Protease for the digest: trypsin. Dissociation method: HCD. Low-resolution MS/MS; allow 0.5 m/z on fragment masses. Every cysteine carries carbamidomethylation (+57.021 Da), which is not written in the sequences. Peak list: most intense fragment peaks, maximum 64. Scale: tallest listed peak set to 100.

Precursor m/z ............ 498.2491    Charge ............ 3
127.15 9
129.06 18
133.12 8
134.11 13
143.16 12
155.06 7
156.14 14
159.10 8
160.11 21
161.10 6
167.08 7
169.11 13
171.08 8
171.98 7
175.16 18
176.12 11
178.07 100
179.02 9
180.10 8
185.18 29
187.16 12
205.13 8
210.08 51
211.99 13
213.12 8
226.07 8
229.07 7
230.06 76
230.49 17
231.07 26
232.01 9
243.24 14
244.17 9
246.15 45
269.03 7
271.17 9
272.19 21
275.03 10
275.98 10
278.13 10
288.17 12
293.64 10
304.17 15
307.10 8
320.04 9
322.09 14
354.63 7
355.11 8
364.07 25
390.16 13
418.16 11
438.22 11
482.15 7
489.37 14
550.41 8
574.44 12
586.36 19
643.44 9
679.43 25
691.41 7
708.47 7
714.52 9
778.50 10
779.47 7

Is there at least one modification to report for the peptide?
No, there is none to report.

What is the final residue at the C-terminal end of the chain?
Arginine, R.

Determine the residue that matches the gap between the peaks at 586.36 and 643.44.
Subtraction gives 57.08, which matches the residue mass of glycine (G) (57.02).

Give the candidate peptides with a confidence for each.
CKPPPGAAAGPAGDAR
Certainty: 99%

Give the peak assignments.
  133.12 a1
  175.16 y1
  210.08 y4^2
  246.15 y2
  271.17 b2-18
  272.19 b2-17
  354.63 b7^2
  390.16 b8^2
  418.16 y4
  489.37 y5
  586.36 y6
  643.44 y7
  691.41 b7-17
  708.47 b7
  714.52 y8